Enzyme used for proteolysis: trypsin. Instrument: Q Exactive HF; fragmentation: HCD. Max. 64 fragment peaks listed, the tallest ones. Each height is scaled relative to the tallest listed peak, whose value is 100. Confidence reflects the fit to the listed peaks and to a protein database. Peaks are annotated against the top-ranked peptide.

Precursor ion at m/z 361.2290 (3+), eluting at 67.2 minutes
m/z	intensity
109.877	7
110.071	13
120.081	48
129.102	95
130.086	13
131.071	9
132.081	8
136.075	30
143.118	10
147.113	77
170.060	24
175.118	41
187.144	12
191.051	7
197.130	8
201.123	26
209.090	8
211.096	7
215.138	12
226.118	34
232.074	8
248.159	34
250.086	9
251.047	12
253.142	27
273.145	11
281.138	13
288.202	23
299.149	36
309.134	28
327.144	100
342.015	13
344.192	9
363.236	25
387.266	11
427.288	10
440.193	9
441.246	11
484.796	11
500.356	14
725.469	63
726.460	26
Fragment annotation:
* 175.118 = y1 +R
* 288.202 = y2 +L
* 387.266 = y3 +V
* 500.356 = y4 +I
* 725.469 = y6 +PQ
* 363.236 = y6^2+
* 427.288 = y7^2+ +K
* 484.796 = y8^2+ +D
* 201.123 = a2
First choice: LDKPQIVLR (99%)
Precursor mass error: -0.3 ppm
Intensity explained: 22%
Order not shown by the fragments: P4-Q5